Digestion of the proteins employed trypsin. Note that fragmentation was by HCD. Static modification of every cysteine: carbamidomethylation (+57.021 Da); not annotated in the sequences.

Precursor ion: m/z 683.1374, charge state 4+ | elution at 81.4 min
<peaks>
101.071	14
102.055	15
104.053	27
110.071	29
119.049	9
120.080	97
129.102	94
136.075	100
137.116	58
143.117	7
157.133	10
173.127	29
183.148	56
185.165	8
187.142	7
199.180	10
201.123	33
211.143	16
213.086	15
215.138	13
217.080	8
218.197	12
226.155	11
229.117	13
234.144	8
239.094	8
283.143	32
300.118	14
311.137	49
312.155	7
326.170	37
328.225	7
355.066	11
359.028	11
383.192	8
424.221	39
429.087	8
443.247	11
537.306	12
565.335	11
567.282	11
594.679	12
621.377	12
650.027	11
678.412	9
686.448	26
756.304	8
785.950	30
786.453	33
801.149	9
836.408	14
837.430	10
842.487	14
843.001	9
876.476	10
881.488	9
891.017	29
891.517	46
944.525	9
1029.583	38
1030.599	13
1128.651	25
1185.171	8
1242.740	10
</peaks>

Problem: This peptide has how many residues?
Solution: 24 residues in total.

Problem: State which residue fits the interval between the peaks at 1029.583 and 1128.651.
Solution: Gap: 99.068 | Match: valine (V) | Residue mass: 99.068

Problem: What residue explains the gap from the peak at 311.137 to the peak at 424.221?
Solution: Gap: 113.084 | Match: leucine or isoleucine (L/I) | Residue mass: 113.084

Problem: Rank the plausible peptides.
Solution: YFILPDSLPLDTLLVDVEPKVKSK
Probability correct: 0.99
Next best: n/a

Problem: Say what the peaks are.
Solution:
imm E	102.06
imm F	120.08
y1-H2O	129.10
imm Y	136.08
y2	234.14
a2	283.14
int PDS	300.12
b2	311.14
int LPD	326.17
b3	424.22
int LDTL	443.25
b4	537.31
y11^2+	621.38
y6	686.45
y14^2+	785.95
y14^2+ M+1	786.45
b7	836.41
y15^2+	842.49
y16^2+	891.02
y16^2+ M+1	891.52
y9	1029.58
y10	1128.65

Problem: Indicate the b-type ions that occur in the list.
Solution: b2, b3, b4 and b7.